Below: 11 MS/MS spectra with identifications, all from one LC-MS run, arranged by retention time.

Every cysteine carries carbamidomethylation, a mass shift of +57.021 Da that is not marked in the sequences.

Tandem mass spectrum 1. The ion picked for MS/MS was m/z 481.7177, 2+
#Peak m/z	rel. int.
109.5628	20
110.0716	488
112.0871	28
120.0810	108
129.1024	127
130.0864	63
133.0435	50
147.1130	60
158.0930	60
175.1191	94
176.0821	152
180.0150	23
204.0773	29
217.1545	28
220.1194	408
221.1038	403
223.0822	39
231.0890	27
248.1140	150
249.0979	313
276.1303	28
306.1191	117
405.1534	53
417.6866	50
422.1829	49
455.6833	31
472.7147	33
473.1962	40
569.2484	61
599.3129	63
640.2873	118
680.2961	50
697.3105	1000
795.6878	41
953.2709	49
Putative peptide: QHGAFCSR (99%)
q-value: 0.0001
Assignments: 175.1191 y1; 422.1829 y3; 569.2484 y4; 640.2873 y5; 697.3105 y6; 417.6866 y7++; 158.0930 y1-NH3; 405.1534 y3-NH3; 248.1140 b2-H2O; 249.0979 b2-NH3; 306.1191 b3-NH3; 472.7147 parent-H2O++; 473.1962 parent-NH3++; 110.0716 imm H; 112.0871 imm R-NH3; 120.0810 imm F; 133.0435 imm C(cam)

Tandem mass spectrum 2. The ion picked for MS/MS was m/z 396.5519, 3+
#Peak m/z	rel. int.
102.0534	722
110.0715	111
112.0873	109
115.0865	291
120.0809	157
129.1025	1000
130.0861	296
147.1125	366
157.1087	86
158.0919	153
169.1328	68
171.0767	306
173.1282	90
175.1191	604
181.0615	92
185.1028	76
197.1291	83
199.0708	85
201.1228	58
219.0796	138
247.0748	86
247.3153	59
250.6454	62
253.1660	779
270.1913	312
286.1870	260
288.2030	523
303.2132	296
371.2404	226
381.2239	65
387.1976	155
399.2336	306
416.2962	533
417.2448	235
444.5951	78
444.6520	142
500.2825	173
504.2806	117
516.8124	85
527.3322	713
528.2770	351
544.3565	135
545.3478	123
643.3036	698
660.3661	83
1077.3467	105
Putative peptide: LREEDELRK (99%)
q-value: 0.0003
Assignments: 147.1125 y1; 303.2132 y2; 416.2962 y3; 660.3661 y5; 270.1913 b2; 399.2336 b3; 528.2770 b4; 643.3036 b5; 129.1025 y1-H2O; 130.0861 y1-NH3; 286.1870 y2-NH3; 527.3322 y4-H2O; 253.1660 b2-NH3; 381.2239 b3-H2O; 371.2404 a3; 500.2825 a4; 102.0534 imm E; 112.0873 imm R-NH3

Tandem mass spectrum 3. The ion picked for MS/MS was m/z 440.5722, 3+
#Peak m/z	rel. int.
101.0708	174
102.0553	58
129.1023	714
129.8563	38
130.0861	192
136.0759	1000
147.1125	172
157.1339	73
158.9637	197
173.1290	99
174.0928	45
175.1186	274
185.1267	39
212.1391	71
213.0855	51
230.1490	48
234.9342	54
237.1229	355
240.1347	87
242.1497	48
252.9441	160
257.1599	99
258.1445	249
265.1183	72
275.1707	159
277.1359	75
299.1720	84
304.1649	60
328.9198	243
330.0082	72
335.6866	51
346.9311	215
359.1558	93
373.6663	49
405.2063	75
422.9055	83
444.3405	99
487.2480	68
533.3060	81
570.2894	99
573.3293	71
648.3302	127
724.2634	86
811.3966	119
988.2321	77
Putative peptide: KTQEM[Oxidation]INALQK (99%)
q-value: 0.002
Assignments: 147.1125 y1; 275.1707 y2; 573.3293 y5; 230.1490 b2; 487.2480 b4; 129.1023 y1-H2O; 130.0861 y1-NH3; 257.1599 y2-H2O; 258.1445 y2-NH3; 212.1391 b2-H2O; 570.2894 b5-CH4SO; 101.0708 imm Q; 102.0553 imm E
Likely co-fragmented peptide: TYEDYDKTER, 3+, precursor 440.53. Ions: 175.1186 y1; 265.1183 b2; 405.2063 y3; 533.3060 y4; 648.3302 y5; 811.3966 y6

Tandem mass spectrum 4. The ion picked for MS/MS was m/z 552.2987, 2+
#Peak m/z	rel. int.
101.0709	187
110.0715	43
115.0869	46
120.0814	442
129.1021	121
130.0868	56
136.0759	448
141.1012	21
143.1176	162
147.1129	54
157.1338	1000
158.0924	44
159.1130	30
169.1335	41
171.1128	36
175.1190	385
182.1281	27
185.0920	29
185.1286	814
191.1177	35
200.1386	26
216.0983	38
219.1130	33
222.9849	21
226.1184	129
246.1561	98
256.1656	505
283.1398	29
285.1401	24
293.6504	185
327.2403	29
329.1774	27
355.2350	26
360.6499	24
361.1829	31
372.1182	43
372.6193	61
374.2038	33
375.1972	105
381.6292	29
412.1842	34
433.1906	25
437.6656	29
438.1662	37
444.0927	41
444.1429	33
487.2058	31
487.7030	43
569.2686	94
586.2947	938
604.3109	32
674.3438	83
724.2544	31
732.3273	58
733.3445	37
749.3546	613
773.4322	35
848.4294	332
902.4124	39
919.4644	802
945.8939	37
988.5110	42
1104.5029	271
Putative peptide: AIAVYPQGER (99%)
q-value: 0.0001
Assignments: 175.1190 y1; 361.1829 y3; 586.2947 y5; 293.6504 y5++; 749.3546 y6; 848.4294 y7; 919.4644 y8; 185.1286 b2; 256.1656 b3; 355.2350 b4; 158.0924 y1-NH3; 569.2686 y5-NH3; 285.1401 y5-NH3++; 732.3273 y6-NH3; 157.1338 a2; 327.2403 a4; 143.1176 internal AV-CO; 171.1128 internal AV; 226.1184 internal PQ; 283.1398 internal PQG; 412.1842 internal PQGE; 101.0709 imm Q; 136.0759 imm Y

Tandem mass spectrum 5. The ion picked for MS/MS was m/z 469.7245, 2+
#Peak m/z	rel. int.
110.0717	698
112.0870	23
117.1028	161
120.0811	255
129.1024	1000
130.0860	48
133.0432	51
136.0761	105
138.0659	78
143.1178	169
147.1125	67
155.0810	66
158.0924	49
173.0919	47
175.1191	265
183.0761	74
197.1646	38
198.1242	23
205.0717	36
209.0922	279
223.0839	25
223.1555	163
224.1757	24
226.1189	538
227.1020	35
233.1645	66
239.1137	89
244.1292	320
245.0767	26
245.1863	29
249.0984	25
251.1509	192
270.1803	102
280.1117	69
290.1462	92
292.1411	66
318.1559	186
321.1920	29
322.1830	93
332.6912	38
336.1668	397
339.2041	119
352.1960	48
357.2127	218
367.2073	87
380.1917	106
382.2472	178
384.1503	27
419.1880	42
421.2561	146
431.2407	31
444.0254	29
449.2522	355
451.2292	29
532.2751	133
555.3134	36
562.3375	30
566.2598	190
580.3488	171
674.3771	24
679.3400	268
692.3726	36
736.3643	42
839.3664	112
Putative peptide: VCFIEDR (90%)
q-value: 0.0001
Assignments: 175.1191 y1; 290.1462 y2; 419.1880 y3; 532.2751 y4; 679.3400 y5; 839.3664 y6; 158.0924 y1-NH3; 112.0870 imm R-NH3; 120.0811 imm F; 133.0432 imm C(cam)

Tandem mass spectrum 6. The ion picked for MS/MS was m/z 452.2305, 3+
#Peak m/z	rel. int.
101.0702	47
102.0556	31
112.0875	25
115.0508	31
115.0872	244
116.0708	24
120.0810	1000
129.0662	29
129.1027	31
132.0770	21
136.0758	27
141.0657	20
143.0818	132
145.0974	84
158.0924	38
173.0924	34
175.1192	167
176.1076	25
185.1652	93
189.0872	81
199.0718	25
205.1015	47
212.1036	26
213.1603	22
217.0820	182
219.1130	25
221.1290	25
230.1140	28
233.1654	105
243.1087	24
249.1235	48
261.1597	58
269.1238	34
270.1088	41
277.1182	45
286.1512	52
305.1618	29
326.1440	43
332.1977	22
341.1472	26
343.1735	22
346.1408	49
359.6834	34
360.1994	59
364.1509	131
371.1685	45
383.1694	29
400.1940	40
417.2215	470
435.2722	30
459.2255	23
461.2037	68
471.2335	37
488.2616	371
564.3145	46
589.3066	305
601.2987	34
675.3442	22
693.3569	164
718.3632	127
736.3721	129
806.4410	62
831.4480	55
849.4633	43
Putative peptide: AASEFLFTAGGQR (99%)
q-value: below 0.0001
Assignments: 175.1192 y1; 360.1994 y3; 417.2215 y4; 488.2616 y5; 589.3066 y6; 736.3721 y7; 849.4633 y8; 143.0818 b2; 230.1140 b3; 158.0924 y1-NH3; 286.1512 y2-NH3; 343.1735 y3-NH3; 400.1940 y4-NH3; 471.2335 y5-NH3; 718.3632 y7-H2O; 359.6834 y7-H2O++; 831.4480 y8-H2O; 212.1036 b3-H2O; 341.1472 b4-H2O; 601.2987 b6-H2O; 115.0872 a2; 115.0508 internal GG; 129.0662 internal AG; 145.0974 internal TA-CO; 173.0924 internal TA; 189.0872 internal SE-CO; 199.0718 internal SE-H2O; 217.0820 internal SE; 221.1290 internal FT-CO; 233.1654 internal FL-CO; 243.1087 internal GGQ; 249.1235 internal FT; 261.1597 internal FL; 277.1182 internal EF; 346.1408 internal SEF-H2O; 364.1509 internal SEF; 101.0702 imm Q; 102.0556 imm E; 112.0875 imm R-NH3; 120.0810 imm F

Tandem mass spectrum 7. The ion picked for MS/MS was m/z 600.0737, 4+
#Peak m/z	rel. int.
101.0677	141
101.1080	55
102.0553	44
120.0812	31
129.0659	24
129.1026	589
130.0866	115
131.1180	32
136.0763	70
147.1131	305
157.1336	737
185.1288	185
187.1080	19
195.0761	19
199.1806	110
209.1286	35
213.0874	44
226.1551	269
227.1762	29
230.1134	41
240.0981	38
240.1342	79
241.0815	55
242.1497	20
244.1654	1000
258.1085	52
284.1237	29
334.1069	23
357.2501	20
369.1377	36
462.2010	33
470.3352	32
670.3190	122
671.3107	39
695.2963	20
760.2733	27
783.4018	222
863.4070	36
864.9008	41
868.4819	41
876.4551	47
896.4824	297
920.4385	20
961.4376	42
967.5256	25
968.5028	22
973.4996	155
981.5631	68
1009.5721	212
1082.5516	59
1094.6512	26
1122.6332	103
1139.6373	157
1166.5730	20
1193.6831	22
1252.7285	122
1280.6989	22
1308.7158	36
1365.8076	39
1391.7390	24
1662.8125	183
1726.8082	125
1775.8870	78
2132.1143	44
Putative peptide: ALQEEKM[Oxidation]DALITERPADLLPK (90%)
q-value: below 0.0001
Assignments: 147.1131 y1; 244.1654 y2; 357.2501 y3; 470.3352 y4; 1139.6373 y10; 1252.7285 y11; 1365.8076 y12; 185.1288 b2; 961.4376 b8; 129.1026 y1-H2O; 130.0866 y1-NH3; 226.1551 y2-H2O; 157.1336 a2; 199.1806 internal LI-CO; 227.1762 internal LI; 230.1134 internal QE-CO; 240.0981 internal QE-H2O; 242.1497 internal LQ; 258.1085 internal QE; 284.1237 internal PAD; 334.1069 internal M[Oxidation]DA; 462.2010 internal KM[Oxidation]DA; 101.1080 imm K; 102.0553 imm E

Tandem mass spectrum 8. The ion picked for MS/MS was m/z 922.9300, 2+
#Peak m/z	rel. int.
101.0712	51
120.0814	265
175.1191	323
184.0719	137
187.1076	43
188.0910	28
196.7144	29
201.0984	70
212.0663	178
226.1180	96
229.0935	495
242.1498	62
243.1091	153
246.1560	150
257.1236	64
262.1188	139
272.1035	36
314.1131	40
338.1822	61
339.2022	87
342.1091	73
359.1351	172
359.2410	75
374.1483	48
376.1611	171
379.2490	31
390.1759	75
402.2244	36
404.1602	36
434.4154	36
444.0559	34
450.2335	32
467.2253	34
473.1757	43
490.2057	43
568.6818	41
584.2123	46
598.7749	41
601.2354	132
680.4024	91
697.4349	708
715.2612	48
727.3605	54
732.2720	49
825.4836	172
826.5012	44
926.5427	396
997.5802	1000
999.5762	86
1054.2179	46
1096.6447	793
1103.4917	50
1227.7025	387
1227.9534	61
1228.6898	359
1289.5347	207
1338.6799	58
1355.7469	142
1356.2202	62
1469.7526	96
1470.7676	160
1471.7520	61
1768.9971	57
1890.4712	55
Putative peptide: VSLQQGETCDFIEYR (90%)
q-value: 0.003
Assignments: 175.1191 y1; 338.1822 y2; 467.2253 y3; 1103.4917 y8; 187.1076 b2; 101.0712 imm Q; 120.0814 imm F
Likely co-fragmented peptide: NNFNQMVATQPQLIAR, 2+, precursor 922.98. Ions: 229.0935 b2; 246.1560 y2; 359.2410 y3; 376.1611 b3; 490.2057 b4; 697.4349 y6; 926.5427 y8; 997.5802 y9; 1096.6447 y10; 1355.7469 y12

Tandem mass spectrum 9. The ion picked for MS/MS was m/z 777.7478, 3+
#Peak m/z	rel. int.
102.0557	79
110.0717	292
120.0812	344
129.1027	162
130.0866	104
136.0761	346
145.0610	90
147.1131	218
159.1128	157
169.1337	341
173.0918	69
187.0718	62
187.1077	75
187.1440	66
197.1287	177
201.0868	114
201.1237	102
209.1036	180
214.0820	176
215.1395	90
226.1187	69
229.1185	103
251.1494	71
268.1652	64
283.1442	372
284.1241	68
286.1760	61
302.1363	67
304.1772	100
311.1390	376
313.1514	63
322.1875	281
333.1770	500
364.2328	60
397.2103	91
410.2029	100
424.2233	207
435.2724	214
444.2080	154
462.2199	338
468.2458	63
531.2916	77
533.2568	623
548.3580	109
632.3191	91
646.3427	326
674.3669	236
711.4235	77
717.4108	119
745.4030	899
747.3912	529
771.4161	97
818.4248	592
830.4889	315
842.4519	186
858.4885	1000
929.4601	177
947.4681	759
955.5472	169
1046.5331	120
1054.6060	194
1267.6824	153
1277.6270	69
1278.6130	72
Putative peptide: FYIIHALPVSGSVEATLAEGEK (99%)
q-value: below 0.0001
Assignments: 147.1131 y1; 333.1770 y3; 462.2199 y4; 533.2568 y5; 646.3427 y6; 747.3912 y7; 818.4248 y8; 947.4681 y9; 1046.5331 y10; 1277.6270 y13; 311.1390 b2; 424.2233 b3; 674.3669 b5; 745.4030 b6; 858.4885 b7; 955.5472 b8; 1054.6060 b9; 129.1027 y1-H2O; 130.0866 y1-NH3; 444.2080 y4-H2O; 929.4601 y9-H2O; 1267.6824 b12-H2O; 283.1442 a2; 717.4108 a6; 830.4889 a7; 145.0610 internal SG; 159.1128 internal VS-CO; 169.1337 internal PV-CO; 173.0918 internal AT; 187.0718 internal EG; 187.1077 internal VS; 187.1440 internal TL-CO; 197.1287 internal PV; 201.0868 internal EA; 201.1237 internal VE-CO; 209.1036 internal HA; 215.1395 internal TL; 229.1185 internal VE; 251.1494 internal IH; 268.1652 internal ATL-H2O; 284.1241 internal EAT-H2O; 286.1760 internal ATL; 302.1363 internal EAT; 322.1875 internal IHA; 364.2328 internal IIH; 435.2724 internal IIHA; 102.0557 imm E; 110.0717 imm H; 120.0812 imm F; 136.0761 imm Y

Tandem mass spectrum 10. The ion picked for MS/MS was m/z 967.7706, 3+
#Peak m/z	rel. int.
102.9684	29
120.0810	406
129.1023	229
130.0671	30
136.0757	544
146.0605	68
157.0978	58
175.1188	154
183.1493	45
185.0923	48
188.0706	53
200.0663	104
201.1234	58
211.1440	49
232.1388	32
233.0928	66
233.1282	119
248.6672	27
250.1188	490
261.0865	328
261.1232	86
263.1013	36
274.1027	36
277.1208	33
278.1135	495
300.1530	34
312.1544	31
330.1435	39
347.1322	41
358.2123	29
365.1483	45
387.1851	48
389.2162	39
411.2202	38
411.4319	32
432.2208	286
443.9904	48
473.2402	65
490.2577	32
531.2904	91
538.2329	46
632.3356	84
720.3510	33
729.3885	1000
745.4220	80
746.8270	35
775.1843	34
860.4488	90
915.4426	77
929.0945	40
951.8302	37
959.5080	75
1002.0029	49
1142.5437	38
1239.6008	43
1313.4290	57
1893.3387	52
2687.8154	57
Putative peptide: LSGELDSCMPLFDFESGTADPAATVDR (90%)
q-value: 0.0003
Assignments: 175.1188 y1; 389.2162 y3; 490.2577 y4; 632.3356 y6; 729.3885 y7; 915.4426 y9; 201.1234 b2; 387.1851 b4; 473.2402 y4-NH3; 1142.5437 y12-H2O; 274.1027 internal SGE; 300.1530 internal GEL; 358.2123 internal PLF; 120.0810 imm F
Likely co-fragmented peptide: NYSPYYNTIDDLKDQIVDLTVGNNK, 3+, precursor 968.15. Ions: 278.1135 b2; 365.1483 b3; 432.2208 y4; 531.2904 y5; 745.4220 y7; 860.4488 y8

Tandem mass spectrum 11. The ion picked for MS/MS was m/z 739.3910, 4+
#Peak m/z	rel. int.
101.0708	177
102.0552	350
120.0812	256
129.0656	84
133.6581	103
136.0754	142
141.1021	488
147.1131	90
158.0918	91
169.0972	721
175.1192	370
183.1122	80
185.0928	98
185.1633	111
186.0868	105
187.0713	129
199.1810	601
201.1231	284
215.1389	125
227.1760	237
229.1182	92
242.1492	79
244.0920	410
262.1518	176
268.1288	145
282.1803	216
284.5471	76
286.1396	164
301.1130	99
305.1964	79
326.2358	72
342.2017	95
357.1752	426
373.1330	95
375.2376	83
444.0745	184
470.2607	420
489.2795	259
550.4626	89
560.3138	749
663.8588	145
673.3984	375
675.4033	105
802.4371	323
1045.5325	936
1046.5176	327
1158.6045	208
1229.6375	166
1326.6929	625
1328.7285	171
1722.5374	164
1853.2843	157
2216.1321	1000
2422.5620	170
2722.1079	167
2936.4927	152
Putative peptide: ILQDISEGAGDLTTTLPAIGGEEIANLSR (90%)
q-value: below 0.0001
Assignments: 175.1192 y1; 262.1518 y2; 375.2376 y3; 489.2795 y4; 560.3138 y5; 673.3984 y6; 802.4371 y7; 1045.5325 y10; 1158.6045 y11; 1229.6375 y12; 1326.6929 y13; 663.8588 y13++; 227.1760 b2; 470.2607 b4; 158.0918 y1-NH3; 199.1810 a2; 129.0656 internal GA; 141.1021 internal PA-CO; 169.0972 internal PA; 183.1122 internal IS-H2O; 186.0868 internal AN; 187.0713 internal EG; 201.1231 internal IS; 215.1389 internal LT; 229.1182 internal DI; 242.1492 internal LQ; 244.0920 internal QD; 282.1803 internal LPA; 286.1396 internal GDL; 301.1130 internal GAGD; 357.1752 internal LQD; 373.1330 internal GGEE; 101.0708 imm Q; 102.0552 imm E

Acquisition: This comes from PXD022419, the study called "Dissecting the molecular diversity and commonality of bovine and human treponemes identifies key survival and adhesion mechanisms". Sample details: material: cell pellet. The sample was digested using trypsin. Spectra from Q Exactive.